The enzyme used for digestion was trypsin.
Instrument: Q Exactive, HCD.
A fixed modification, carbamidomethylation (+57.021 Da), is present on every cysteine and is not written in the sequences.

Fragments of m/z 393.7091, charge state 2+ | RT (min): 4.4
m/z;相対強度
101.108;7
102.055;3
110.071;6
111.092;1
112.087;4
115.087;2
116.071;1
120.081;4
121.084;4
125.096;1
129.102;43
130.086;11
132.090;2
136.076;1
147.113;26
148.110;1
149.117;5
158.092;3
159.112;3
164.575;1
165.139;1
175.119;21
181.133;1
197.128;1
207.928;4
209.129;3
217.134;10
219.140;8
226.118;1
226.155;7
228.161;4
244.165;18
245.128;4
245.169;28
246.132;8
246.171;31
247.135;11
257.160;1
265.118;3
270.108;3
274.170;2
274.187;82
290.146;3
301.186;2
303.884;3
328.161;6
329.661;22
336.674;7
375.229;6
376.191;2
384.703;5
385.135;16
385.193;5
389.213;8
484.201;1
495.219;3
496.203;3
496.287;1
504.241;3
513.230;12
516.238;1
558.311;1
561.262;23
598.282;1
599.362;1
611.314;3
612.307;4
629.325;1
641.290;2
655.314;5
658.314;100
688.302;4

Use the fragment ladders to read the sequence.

Precursor at m/z 393.7091 and 2+, hence neutral mass 785.404 Da.

The y series goes from the C-terminus, and its starting value is water plus a proton (19.018):
y1 175.119: +156.101 = R
y2 274.187: +99.068 = V
y3 389.213: +115.026 = D
y4 504.241: +115.028 = D
y5 561.262: +57.021 = G
y6 658.314: +97.052 = P
How far from the last y ion to MH+? 128.10 = K

b-ion series, N-terminus onward, starting at 1.007 (a proton):
b2 226.155: +225.148 = maybe K + P; order not shown
b ion 513.230: +287.075 = a gap (residues unknown)
From: last b ion; to: whole peptide (MH+ - H2O); difference: 255.17 = maybe R + V; order not shown

The match is the peptide KPGDDVR. Its calculated mass is 785.403 Da.

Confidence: almost certain
Labelled peaks: [(101.11, "a1"), (112.09, "R-NH3 immonium"), (158.09, "y1-NH3"), (175.12, "y1"), (209.13, "b2-NH3"), (226.16, "b2"), (257.16, "y2-NH3"), (270.11, "int(PGD)"), (274.19, "y2"), (329.66, "y6^2"), (384.70, "prec-H2O^2"), (385.14, "int(PGDD)"), (385.19, "prec-NH3^2"), (389.21, "y3"), (484.20, "int(PGDDV)"), (495.22, "b5-H2O"), (496.20, "b5-NH3"), (504.24, "y4"), (513.23, "b5"), (561.26, "y5"), (641.29, "y6-NH3"), (658.31, "y6")]